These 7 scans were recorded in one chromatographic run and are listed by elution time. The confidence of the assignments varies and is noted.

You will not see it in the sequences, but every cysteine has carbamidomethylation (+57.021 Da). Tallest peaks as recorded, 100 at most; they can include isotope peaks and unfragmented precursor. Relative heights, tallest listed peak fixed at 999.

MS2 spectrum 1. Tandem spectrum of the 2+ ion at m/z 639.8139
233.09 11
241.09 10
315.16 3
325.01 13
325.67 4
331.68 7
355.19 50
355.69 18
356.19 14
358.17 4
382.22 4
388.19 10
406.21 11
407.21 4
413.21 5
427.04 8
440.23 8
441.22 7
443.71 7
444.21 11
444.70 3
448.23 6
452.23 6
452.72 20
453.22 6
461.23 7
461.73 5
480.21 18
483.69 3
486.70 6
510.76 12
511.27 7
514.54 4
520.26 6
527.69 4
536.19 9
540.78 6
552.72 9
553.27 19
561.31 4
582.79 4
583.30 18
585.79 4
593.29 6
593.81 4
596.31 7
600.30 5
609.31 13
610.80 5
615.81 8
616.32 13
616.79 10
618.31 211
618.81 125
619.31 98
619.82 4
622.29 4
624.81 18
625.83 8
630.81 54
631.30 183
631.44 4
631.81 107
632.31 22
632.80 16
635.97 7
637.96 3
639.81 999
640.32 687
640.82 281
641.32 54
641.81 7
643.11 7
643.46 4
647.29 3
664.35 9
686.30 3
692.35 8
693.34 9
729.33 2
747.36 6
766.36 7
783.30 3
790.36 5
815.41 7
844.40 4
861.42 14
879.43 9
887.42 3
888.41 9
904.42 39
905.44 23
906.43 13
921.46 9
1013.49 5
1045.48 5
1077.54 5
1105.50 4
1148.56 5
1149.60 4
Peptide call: not identified

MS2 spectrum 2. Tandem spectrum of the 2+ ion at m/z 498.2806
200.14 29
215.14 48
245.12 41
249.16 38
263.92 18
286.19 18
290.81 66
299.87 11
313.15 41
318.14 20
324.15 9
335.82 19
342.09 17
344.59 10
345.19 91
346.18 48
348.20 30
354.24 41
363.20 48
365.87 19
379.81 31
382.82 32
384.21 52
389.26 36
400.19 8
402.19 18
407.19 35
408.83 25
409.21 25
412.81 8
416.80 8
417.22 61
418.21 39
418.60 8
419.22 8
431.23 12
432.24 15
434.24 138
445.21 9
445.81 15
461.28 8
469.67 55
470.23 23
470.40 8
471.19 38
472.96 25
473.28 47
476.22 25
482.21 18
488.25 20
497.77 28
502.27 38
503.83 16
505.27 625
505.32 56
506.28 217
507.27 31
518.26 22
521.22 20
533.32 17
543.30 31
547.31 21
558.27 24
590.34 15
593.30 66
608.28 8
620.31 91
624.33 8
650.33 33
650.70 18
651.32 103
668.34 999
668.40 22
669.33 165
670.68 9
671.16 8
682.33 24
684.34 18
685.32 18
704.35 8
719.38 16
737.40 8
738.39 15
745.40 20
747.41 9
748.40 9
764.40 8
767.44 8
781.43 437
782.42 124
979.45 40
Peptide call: no confident match

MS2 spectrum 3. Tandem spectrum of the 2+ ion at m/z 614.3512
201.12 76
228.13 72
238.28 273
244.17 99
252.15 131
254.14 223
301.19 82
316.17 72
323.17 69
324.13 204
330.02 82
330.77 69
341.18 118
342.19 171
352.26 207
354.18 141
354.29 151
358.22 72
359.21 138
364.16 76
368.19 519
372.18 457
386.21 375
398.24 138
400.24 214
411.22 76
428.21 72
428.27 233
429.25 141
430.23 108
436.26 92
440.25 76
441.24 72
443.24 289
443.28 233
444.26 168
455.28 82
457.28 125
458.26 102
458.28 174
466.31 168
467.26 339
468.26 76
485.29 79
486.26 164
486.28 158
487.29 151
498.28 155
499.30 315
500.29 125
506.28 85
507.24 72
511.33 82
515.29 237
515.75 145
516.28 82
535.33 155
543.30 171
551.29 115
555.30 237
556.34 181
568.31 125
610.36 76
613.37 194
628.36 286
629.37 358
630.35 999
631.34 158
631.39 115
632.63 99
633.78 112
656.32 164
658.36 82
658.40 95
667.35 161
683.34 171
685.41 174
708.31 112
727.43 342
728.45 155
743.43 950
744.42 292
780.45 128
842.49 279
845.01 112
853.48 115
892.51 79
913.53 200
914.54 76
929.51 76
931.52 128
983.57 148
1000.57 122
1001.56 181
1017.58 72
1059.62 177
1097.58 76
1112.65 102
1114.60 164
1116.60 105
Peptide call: no peptide assigned

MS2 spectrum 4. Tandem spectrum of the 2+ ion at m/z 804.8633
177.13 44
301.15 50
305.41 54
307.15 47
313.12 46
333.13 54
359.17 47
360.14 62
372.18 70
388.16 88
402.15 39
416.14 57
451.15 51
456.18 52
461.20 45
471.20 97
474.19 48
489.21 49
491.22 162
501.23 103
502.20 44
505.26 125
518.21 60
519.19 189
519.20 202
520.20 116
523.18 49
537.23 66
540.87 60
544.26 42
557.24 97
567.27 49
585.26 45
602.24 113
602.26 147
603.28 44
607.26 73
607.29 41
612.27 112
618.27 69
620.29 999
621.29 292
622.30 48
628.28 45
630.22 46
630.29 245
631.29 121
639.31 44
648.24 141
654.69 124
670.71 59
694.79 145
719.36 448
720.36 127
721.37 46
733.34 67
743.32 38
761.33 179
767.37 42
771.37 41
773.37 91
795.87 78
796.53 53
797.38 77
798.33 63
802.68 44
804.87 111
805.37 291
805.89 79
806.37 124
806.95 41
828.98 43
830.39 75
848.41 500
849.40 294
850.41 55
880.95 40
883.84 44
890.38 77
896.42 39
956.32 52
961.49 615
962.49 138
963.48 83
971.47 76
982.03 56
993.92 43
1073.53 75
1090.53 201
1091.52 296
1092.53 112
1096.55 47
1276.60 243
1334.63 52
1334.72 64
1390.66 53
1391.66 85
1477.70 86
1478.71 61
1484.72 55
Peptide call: no confident match

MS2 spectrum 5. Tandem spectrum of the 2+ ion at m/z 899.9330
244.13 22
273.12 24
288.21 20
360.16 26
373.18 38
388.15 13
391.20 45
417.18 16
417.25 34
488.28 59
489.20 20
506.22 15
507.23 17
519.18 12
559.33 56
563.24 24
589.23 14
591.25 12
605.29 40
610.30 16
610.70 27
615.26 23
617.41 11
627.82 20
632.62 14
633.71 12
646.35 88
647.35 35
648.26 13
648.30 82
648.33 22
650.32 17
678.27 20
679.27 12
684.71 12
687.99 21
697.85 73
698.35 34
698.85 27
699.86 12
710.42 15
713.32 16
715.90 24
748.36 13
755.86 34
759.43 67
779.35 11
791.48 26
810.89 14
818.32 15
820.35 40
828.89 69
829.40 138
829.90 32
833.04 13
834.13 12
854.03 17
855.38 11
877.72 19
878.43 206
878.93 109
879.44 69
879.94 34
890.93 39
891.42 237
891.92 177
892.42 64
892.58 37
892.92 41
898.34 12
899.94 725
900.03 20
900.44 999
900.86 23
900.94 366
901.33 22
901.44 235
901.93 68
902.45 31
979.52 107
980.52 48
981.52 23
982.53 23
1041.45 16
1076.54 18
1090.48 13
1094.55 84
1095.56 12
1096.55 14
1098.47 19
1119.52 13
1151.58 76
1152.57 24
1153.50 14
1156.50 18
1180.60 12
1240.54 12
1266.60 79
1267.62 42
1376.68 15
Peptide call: none found

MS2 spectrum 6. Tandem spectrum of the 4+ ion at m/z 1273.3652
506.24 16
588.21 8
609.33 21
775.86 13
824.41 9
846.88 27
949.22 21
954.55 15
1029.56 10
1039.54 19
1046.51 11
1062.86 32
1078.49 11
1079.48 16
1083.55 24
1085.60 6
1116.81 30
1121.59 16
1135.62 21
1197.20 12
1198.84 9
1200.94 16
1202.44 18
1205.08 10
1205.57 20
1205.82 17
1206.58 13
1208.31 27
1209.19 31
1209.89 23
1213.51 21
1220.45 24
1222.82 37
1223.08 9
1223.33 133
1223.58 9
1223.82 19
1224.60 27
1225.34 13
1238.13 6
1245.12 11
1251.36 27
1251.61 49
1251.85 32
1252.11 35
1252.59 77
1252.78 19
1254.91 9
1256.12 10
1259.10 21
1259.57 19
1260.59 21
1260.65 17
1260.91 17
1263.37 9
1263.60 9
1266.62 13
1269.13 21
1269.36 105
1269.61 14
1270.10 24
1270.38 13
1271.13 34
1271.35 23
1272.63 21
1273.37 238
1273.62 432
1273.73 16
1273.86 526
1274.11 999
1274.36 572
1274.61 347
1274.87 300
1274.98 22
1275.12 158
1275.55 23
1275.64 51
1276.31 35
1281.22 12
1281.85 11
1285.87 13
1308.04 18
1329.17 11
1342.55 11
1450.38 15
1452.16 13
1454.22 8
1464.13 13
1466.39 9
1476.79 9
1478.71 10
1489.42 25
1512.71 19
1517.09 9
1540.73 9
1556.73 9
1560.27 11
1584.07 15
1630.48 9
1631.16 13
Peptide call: no confident match

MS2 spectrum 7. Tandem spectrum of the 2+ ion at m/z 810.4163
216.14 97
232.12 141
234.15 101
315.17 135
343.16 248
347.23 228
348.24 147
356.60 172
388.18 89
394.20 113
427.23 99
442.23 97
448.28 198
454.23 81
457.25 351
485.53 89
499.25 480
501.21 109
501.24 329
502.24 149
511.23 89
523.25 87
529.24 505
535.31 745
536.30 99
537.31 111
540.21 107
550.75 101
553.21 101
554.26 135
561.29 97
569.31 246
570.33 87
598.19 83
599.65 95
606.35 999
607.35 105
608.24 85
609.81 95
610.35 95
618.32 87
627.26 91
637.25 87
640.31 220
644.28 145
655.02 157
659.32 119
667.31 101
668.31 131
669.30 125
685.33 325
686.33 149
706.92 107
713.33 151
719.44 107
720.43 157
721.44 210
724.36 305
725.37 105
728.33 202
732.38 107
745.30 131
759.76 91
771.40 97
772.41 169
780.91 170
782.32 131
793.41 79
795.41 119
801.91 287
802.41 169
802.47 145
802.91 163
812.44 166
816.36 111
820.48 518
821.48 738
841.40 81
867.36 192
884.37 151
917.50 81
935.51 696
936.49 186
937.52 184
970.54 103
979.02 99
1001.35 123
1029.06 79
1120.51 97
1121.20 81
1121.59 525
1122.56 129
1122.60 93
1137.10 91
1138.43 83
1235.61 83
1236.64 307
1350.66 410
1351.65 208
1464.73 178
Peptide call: unknown

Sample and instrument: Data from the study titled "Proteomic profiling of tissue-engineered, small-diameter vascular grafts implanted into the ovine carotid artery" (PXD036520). The sample was taken from Ovis aries. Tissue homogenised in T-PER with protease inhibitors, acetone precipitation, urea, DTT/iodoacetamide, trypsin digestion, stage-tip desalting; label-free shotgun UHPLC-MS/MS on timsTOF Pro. The digest was prepared with trypsin. Data acquired on timsTOF Pro.